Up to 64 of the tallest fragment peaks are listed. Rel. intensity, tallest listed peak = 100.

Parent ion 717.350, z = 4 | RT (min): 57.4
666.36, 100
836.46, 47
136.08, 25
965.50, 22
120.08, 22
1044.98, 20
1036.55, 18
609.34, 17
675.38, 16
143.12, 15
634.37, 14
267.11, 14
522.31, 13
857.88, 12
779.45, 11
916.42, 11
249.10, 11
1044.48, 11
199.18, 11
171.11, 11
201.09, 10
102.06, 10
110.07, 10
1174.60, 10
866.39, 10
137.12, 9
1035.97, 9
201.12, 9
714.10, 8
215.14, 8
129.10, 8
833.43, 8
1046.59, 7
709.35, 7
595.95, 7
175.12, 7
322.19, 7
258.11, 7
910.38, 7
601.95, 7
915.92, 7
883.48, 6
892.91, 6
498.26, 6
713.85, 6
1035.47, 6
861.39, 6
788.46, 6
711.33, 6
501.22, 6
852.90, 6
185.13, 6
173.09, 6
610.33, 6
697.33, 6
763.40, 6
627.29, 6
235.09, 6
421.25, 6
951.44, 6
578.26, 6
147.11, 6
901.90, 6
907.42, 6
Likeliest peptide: EHNFTRPNEKGEYEVAEGIGSTVFR
Confidence: secure
PTMs: none
Monoisotopic mass: 2865.3682 Da
Intensity explained: 69%
Order taken from the database: E1-H2, N3-E14
Ion assignments:
102.06  a1+
110.07  Imm-H
120.08  Imm-F
136.08  Imm-Y
143.12  internal VA-CO
171.11  internal VA
173.09  internal AE-CO
175.12  y1+
201.09  internal AE
201.12  internal TV
249.10  b2-H2O+
258.11  internal AEG
267.11  b2+
322.19  y2+
421.25  y3+
522.31  y4+
609.34  y5+
666.36  y6+
711.33  b12-H2O++
779.45  y7+
836.46  y8+
857.88  b14-NH3++
866.39  b14++
907.42  b15-NH3++
915.92  b15++
916.42  b15++ isotope
951.44  b16++
965.50  y9+
1035.47  b18-H2O++
1035.97  b18-NH3++
1036.55  y10+
1044.48  b18++
1044.98  b18++ isotope

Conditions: Sample: Homo sapiens. Conditions of this sample: extract: whole proteome; method: triplex SILAC (light/medium/heavy), basic reversed-phase fractionation, Q Exactive; silac mix: light DMSO, medium lenalidomide 1 uM, heavy lenalidomide 10 uM; fraction: 04. The proteins had been digested by trypsin. Fragmentation technique: HCD.